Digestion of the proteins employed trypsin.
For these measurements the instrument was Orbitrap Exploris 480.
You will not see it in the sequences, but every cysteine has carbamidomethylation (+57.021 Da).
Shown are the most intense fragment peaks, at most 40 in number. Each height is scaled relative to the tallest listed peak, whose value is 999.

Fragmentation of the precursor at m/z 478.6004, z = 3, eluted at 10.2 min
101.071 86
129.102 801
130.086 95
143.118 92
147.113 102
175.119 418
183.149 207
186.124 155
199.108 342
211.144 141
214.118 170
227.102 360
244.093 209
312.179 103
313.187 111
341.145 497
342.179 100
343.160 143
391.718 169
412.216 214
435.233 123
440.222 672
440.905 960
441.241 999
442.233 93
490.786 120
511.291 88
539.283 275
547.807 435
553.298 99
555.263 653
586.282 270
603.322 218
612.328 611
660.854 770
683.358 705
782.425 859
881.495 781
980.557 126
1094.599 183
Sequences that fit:
1) LPENVVVKDQHR | 99%
Elemental formula: C62H104N20O19; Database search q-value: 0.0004; Neutral mass: 1432.779 Da; Cleavage: one end was not made by the enzyme
Assignments:
101.071 86 immonium Q
129.102 801 ?
130.086 95 ?
143.118 92 ?
147.113 102 ?
175.119 418 y(1)
183.149 207 a(2)
186.124 155 internal NV-CO
199.108 342 internal PE-CO
211.144 141 b(2)
214.118 170 internal NV
227.102 360 internal PE
244.093 209 internal EN
312.179 103 y(2)
313.187 111 internal NVV
341.145 497 internal PEN
342.179 100 y(5)^2+
343.160 143 internal ENV
391.718 169 y(6)^2+
412.216 214 ?
435.233 123 ?
440.222 672 ?
440.905 960 y(11)^3+
441.241 999 y(11)^3+ 13C
442.233 93 ?
490.786 120 y(8)^2+
511.291 88 ?
539.283 275 internal PENVV
547.807 435 y(9)^2+
553.298 99 b(5)
555.263 653 y(4)
586.282 270 ?
603.322 218 y(10)-H2O^2+
612.328 611 y(10)^2+
660.854 770 y(11)^2+
683.358 705 y(5)
782.425 859 y(6)
881.495 781 y(7)
980.557 126 y(8)
1094.599 183 y(9)